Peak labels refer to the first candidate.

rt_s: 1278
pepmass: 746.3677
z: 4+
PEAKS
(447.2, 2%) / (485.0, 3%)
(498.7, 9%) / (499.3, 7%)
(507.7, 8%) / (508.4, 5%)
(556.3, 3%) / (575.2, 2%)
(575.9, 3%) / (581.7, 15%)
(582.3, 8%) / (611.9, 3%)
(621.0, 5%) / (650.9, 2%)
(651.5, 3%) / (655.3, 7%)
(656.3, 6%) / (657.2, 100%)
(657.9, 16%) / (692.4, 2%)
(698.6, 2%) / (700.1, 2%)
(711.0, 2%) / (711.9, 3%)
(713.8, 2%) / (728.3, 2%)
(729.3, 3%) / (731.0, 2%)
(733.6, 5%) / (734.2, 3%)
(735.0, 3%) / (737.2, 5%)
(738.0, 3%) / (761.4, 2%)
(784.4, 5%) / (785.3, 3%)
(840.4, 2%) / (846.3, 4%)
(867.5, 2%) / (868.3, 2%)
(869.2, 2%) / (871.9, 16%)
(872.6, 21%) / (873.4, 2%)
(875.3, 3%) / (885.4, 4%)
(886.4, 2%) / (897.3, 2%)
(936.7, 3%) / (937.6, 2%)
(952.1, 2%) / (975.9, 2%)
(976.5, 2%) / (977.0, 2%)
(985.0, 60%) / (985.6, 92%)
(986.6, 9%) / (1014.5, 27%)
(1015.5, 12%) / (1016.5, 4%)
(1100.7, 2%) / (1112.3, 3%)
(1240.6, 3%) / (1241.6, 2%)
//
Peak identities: 657.2 -> y18(3+), 985.0 -> y18(2+), 1014.5 -> b10, 1015.5 -> b10 iso1, 498.7 -> b10-H2O(2+), 936.7 -> y17(2+), 556.3 -> b11(2+)
Candidate: TSLAQHFTAGPGRASGVTCLYFVEEGQR
Est. probability: 90%
Error: -1.2 ppm
Matched intensity: 39%
Protein match: tRNA (uracil-5-)-methyltransferase homolog A (TRMT2A, Q8IZ69)
Protein's organism: Homo sapiens
Observed mass: 2981.442 Da
Residues whose order the peaks leave open: T1-G10, G12-R28

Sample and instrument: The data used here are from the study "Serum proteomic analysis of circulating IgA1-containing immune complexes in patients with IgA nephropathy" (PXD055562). The sample material stems from Homo sapiens. The peptides result from digestion with trypsin. Acquisition was done on LTQ Orbitrap Velos. MS2 resolution: low (0.5 m/z tolerance).